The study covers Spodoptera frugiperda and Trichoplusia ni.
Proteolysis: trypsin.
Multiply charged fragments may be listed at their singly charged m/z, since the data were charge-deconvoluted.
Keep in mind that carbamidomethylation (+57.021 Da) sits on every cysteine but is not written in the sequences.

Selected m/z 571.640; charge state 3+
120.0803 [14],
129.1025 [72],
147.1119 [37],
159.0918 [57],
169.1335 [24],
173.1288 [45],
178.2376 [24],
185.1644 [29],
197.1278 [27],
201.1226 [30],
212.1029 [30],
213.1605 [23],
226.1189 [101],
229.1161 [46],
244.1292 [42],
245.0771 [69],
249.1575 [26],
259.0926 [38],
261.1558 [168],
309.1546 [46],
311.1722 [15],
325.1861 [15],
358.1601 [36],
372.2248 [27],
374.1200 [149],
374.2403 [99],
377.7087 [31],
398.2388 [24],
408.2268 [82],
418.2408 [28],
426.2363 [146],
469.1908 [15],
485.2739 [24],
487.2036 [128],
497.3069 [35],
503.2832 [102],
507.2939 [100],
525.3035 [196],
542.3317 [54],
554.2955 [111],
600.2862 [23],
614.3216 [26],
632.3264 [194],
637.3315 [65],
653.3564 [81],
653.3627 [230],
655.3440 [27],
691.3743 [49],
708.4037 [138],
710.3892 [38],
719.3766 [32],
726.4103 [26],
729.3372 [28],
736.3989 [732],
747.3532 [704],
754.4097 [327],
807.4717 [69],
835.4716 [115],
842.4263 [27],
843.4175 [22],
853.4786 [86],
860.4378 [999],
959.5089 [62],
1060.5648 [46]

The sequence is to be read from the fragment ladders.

Neutral mass 1711.898 Da (precursor m/z 571.640, 3+).

y series (read from the C-terminus; start 19.018, water plus a proton):
y1 147.1119: +128.0941 = K
y2 261.1558: +114.0439 = N
y3 374.2403: +113.0845 = L/I
y4 503.2832: +129.0429 = E
y5 632.3264: +129.0432 = E
y6 747.3532: +115.0268 = D
y7 860.4378: +113.0846 = L/I
y8 959.5089: +99.0711 = V
Spacing between the final y ion and MH+: 753.40 = a stretch of undetermined residues

From a start of one proton (1.007), the b ions read from the N-terminal end:
b2 197.1278: +196.1205 = a gap, perhaps P + V
b3 325.1861: +128.0583 = Q
b4 426.2363: +101.0502 = T
b5 525.3035: +99.0672 = V
b6 653.3627: +128.0592 = Q
b7 754.4097: +101.0470 = T
b8 853.4786: +99.0689 = V

These steps get as far as <196.1205>QTVQTVLDEELNK, leaving the gaps open. Read L as L or I.

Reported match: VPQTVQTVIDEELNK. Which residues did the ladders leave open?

- VP: calculated 196.121, observed 196.1205
Its calculated mass is 1711.899 Da, and the precursor gives 1711.898.

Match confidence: 99%
Interpreted peaks: 129.1025: y1-H2O | 147.1119: y1 | 169.1335: a2 | 173.1288: int TV-CO | 185.1644: int VI-CO | 197.1278: b2 | 201.1226: int TV | 213.1605: int VI | 226.1189: int PQ | 244.1292: y2-NH3 | 245.0771: int DE | 259.0926: int EE | 261.1558: y2 | 325.1861: b3 | 358.1601: int IDE | 374.1200: int DEE | 374.2403: y3 | 398.2388: a4 | 408.2268: b4-H2O | 426.2363: b4 | 485.2739: y4-H2O | 487.2036: int IDEE | 497.3069: a5 | 503.2832: y4 | 507.2939: b5-H2O | 525.3035: b5 | 554.2955: int PQTVQ | 614.3216: y5-H2O | 632.3264: y5 | 653.3627: b6 | 655.3440: int PQTVQT | 726.4103: a7 | 729.3372: y6-H2O | 736.3989: b7-H2O | 747.3532: y6 | 754.4097: b7 | 835.4716: b8-H2O | 842.4263: y7-H2O | 843.4175: y7-NH3 | 853.4786: b8 | 860.4378: y7 | 959.5089: y8